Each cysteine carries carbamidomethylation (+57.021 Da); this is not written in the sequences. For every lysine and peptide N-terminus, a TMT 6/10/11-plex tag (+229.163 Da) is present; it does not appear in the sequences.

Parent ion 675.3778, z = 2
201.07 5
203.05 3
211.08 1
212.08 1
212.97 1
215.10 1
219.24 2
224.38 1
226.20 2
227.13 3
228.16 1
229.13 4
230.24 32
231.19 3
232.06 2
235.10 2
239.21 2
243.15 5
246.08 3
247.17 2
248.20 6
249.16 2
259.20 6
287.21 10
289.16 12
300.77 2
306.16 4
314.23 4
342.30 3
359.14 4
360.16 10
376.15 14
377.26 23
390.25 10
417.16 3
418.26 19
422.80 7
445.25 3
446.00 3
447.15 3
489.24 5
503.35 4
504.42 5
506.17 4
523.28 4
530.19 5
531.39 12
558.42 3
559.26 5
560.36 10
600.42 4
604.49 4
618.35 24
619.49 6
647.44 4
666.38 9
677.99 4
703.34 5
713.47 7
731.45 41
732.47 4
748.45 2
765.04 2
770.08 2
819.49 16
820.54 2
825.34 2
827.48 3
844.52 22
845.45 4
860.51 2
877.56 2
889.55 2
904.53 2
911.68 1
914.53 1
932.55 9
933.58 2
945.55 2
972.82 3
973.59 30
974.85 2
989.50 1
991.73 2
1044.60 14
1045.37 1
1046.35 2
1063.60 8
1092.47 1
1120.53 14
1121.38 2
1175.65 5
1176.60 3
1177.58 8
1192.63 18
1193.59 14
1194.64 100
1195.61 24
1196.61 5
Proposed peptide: GMISLLEAMR [99%]
Modifications: only the fixed ones
Mass error: +0.1 ppm
Explained intensity: 44%
Bonds covered: 9 of 9
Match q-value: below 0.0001
From protein: Apolipoprotein B-100 (Apob, E9Q414)
Organism: Mus musculus
Observed mass: 1348.741 Da
Annotated peaks: y(2) 306.16 | y(3) 377.26 | y(4) 506.17 | y(7) 819.49 | y(8) 932.55 | y(9) 1063.60 | b(1) 287.21 | b(2) 418.26 | b(3) 531.39 | b(4) 618.35 | b(5) 731.45 | b(6) 844.52 | b(7) 973.59 | b(8) 1044.60 | b(9) 1175.65 | y(2)-NH3 289.16 | y(3)-NH3 360.16 | y(4)-NH3 489.24 | b(4)-H2O 600.42 | b(5)-H2O 713.47 | a(1) 259.20 | a(2) 390.25 | a(3) 503.35 | a(7) 945.55 | prec-H2O++ 666.38 | y(7) isotope 820.54 | b(6) isotope 845.45 | y(8) isotope 933.58 | b(9) isotope 1176.60

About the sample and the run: Sample organism: Mus musculus. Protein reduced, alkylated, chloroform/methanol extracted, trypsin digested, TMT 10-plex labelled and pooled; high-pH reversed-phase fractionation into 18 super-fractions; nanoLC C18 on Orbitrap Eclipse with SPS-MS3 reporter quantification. The digesting enzyme was trypsin. Tandem mass spectra were obtained on Orbitrap Eclipse. Fragments were measured at unit resolution, so match them within 0.5 m/z.